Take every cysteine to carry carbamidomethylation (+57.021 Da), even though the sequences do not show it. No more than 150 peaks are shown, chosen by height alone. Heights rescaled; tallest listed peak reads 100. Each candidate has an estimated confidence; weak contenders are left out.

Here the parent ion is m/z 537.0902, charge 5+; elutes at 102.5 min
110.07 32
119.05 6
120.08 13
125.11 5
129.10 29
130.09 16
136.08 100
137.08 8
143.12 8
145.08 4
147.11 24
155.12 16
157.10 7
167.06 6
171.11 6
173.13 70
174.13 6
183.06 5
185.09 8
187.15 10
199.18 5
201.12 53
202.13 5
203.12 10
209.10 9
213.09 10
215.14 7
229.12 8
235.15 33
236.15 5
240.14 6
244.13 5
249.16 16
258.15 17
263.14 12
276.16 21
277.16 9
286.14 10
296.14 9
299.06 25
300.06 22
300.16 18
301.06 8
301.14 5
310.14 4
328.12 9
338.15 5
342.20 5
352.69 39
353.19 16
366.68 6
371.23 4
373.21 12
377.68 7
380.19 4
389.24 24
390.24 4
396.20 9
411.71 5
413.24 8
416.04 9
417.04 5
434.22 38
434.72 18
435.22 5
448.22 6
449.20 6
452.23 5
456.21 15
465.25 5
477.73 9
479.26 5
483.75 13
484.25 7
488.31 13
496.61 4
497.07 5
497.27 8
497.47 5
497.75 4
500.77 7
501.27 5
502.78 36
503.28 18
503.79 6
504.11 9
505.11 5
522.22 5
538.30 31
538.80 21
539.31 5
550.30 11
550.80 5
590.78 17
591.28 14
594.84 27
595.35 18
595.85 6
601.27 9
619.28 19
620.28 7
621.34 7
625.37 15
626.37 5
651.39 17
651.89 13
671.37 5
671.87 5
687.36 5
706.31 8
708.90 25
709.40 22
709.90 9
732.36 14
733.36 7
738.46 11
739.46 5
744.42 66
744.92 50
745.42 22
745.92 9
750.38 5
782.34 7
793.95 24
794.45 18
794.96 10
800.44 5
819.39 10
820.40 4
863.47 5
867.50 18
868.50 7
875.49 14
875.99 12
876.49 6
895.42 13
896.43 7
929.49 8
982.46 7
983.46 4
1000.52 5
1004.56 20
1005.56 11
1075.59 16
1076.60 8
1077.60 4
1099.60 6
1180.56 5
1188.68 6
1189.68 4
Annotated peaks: y1+ +K at 147.11, y2+ +E at 276.16, y3+ +L at 389.24, y4+ +V at 488.31, y5+ +H at 625.37, y6+ +I at 738.46, y7+ +E at 867.50, y8+ +H at 1004.56, y8++ at 502.78, y9+ +A at 1075.59, y10+ +L at 1188.68, y10++ at 594.84, y11++ +I at 651.39, y12++ +D at 708.90, y13++ +A at 744.42, y13+++ at 496.61, y14++ +V at 793.95, y15++ +Y at 875.49, y21^5 at 497.07, b2+ +IS at 201.12, b7+ at 819.39, y1-H2O+ at 129.10, y1-NH3+ at 130.09, y2-H2O+ at 258.15, y3-H2O+ at 371.23, a2+ at 173.13, int. VA-CO at 143.12, int. SP-CO at 157.10, int. VA at 171.11, int. SP at 185.09, int. AH at 209.10, int. PD at 213.09, int. DI at 229.12, int. YV-CO at 235.15, int. DK at 244.13, int. YI-CO at 249.16, int. YV at 263.14, int. YI at 277.16, int. VAD at 286.14, int. ADI at 300.16, int. PDD at 328.12, int. AHE at 338.15, int. DIL at 342.20, int. HEI at 380.19, int. ADIL at 413.24, int. YVAD at 449.20, int. PDDK at 456.21, int. EIHV at 479.26, int. DDKY at 522.22, int. PDDKY at 619.28, int. PDDKYI at 732.36, immonium H at 110.07, immonium Y at 136.08, immonium Y M+1 at 137.08, a2+ M+1 at 174.13, b2+ M+1 at 202.13, int. YV-CO M+1 at 236.15, y3+ M+1 at 390.24, y21^5 M+1 at 497.27, y21^5 M+2 at 497.47, y8++ M+1 at 503.28, y8++ M+2 at 503.79, y10++ M+1 at 595.35, y10++ M+2 at 595.85, int. PDDKY M+1 at 620.28, y5+ M+1 at 626.37, y11++ M+1 at 651.89, y12++ M+1 at 709.40, y12++ M+2 at 709.90, int. PDDKYI M+1 at 733.36, y6+ M+1 at 739.46, y13++ M+1 at 744.92, y13++ M+2 at 745.42, y13++ M+3 at 745.92, y14++ M+1 at 794.45, y14++ M+2 at 794.96, b7+ M+1 at 820.40, y7+ M+1 at 868.50, y15++ M+1 at 875.99, y15++ M+2 at 876.49, y8+ M+1 at 1005.56, y9+ M+1 at 1076.60, y9+ M+2 at 1077.60, y10+ M+1 at 1189.68
Ranked matches:
- ISPDDKYIYVADILAHEIHVLEK (0.99)
Intensity explained: 67% | Source protein: Serum paraoxonase/arylesterase 2 (PON2, Q15165) | Location: 227-249 | Residues the ladder does not order: I1-S2, P3-Y7

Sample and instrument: The sample was obtained from Homo sapiens. Conditions of this sample: material: bladder tissue; method: LC-MS/MS, Q Exactive HF. Dissociation method: HCD.